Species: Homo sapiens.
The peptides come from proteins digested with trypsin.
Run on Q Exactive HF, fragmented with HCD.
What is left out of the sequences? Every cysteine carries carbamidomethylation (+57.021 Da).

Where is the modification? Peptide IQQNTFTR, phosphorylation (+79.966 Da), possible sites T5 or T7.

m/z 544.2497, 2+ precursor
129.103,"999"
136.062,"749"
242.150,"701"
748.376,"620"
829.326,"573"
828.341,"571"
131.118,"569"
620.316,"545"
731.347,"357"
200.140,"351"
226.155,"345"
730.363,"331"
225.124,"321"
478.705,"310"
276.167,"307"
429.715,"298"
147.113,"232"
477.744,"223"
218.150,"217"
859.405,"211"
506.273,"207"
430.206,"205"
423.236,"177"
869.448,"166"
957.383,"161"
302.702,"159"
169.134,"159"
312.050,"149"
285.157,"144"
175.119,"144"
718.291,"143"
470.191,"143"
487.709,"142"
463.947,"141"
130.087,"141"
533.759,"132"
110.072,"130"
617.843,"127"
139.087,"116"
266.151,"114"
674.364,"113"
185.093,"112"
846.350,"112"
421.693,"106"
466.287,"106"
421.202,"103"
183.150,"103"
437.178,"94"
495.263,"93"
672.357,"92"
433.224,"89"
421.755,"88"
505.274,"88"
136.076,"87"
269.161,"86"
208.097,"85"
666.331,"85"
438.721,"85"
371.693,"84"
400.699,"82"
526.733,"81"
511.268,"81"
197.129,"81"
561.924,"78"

The modification lies on T5, hence IQQNT(+79.97)FTR. The ions y2+ at 276.167 and y3+ at 423.236 fit T5 and not T7.

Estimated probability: 99%
Peak labels: y1+ at 175.119 | b2-NH3+ at 225.124 | b2+ at 242.150 | y2+ at 276.167 | y3+ at 423.236 | y7-H3PO4++ at 438.721 | y7-H2O++ at 478.705 | y7++ at 487.709 | prec-H3PO4++ at 495.263 | y4-H3PO4+ at 506.273 | y5-H3PO4+ at 620.316 | y5+ at 718.291 | y6-H3PO4+ at 748.376 | y6-H2O+ at 828.341 | y6-NH3+ at 829.326 | y6+ at 846.350 | y7-NH3+ at 957.383